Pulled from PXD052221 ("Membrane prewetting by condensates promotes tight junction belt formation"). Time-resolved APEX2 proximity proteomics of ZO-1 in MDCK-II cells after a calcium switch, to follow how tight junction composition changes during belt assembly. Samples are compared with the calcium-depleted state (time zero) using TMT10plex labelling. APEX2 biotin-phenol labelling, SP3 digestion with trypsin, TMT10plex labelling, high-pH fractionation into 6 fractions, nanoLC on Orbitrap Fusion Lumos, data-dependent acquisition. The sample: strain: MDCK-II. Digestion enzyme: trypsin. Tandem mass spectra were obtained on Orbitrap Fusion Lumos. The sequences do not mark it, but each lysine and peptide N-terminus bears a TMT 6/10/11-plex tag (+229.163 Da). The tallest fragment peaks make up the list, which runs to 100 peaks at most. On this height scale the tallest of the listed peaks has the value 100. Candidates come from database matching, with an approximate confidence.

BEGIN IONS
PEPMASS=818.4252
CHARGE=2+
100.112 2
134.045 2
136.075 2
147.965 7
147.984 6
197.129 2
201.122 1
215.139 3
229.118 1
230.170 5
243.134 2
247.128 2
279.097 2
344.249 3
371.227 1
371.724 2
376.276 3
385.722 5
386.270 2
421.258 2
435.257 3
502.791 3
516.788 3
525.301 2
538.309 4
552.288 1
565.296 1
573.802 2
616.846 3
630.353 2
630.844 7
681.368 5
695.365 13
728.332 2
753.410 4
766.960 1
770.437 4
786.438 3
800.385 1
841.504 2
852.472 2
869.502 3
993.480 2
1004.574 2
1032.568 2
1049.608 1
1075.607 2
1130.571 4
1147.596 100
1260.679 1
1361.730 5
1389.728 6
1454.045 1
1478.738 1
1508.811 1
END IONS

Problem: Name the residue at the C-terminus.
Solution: D = aspartate.

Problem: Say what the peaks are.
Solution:
ion	m/z
b8	1147.596
b10^2	695.365
b9^2	630.844
b10	1389.728
a10	1361.730
tag ion	230.170
b8-NH3	1130.571
b5	770.437
b5-NH3	753.410
b6	869.502
b7^2	516.788
b6^2	435.257
internal IE-CO	215.139
b6-NH3	852.472
b7	1032.568
immonium Y	136.075
b1	386.270
internal YD	279.097
y2	247.128
internal IE	243.134
y1	134.045
a7	1004.574
b9	1260.679
y2-H2O	229.118
b8-H2O^2	565.296

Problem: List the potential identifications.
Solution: RPTGEVYDIEID, 99%

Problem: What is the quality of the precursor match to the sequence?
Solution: Theoretical m/z 818.4250; mass error +0.2 ppm.

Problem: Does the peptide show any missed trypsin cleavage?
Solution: There are none.

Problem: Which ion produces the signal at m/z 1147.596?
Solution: Identity of m/z 1147.596: b8 - the first 8 residues (RPTGEVYD), charge 1+.

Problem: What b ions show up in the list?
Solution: b1, b5, b6, b7, b8, b9 and b10.